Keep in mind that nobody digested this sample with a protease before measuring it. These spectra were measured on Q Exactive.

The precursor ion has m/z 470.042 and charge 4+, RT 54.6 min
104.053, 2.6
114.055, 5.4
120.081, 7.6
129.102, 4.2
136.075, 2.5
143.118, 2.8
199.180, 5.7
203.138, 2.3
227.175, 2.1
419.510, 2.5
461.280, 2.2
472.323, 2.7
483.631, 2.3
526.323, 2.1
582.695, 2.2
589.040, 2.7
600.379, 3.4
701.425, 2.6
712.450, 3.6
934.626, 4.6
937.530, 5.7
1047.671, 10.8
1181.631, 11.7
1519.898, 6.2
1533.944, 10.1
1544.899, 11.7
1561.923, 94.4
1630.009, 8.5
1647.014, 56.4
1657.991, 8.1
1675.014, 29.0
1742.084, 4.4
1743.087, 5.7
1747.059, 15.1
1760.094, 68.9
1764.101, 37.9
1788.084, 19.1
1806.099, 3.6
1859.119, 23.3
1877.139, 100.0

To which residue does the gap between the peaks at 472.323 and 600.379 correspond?
The residue matching the gap of 128.056 is glutamine (Q), residue mass 128.059.

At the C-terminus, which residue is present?
That is alanine (A).

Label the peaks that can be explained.
b1 114.055, int. II-CO 199.180, y2 203.138, int. II 227.175, y4 472.323, y5 600.379, y6 701.425, b9 1047.671, b13-NH3 1544.899, b13 1561.923, a14 1647.014, b14-NH3 1657.991, b14 1675.014, y15-NH3 1747.059, a15 1760.094, y15 1764.101, b15 1788.084, precursor 1877.139

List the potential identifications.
{"(ac)-AGLPRRIIKETQRLLA": "very strong, 99%"}

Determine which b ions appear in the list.
b1, b9, b13, b14 and b15.

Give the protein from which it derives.
Ubiquitin-conjugating enzyme E2 N (Ube2n, P61089), residues 2 to 17.